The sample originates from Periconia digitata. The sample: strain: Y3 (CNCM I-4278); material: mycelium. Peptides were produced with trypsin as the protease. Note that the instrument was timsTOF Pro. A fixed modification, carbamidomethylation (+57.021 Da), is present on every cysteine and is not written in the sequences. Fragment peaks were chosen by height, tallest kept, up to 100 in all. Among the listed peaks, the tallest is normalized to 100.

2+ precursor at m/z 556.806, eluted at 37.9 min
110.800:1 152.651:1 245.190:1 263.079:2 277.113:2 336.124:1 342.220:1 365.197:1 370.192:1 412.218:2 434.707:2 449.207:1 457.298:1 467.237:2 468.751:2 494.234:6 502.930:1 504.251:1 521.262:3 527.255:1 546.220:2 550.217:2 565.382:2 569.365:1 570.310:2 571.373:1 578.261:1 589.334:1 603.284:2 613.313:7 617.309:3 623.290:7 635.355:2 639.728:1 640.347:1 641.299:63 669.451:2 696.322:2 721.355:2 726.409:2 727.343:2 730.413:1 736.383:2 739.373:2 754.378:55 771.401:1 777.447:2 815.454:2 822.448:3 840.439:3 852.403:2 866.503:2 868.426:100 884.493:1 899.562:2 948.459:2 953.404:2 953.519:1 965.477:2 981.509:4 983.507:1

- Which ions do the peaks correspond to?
  b3 at 365.197; b4 at 494.234; b5-H2O at 623.290; b5 at 641.299; y6-H2O at 730.413; b6-H2O at 736.383; b6 at 754.378; b7 at 868.426; a8 at 953.519; b8 at 981.509

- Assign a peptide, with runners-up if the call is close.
  HNLEFINIL
Match probability: 0.98

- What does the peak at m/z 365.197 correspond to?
  The ion b3 gives the peak at m/z 365.197; it corresponds to the first 3 residues (HNL), charge 1+.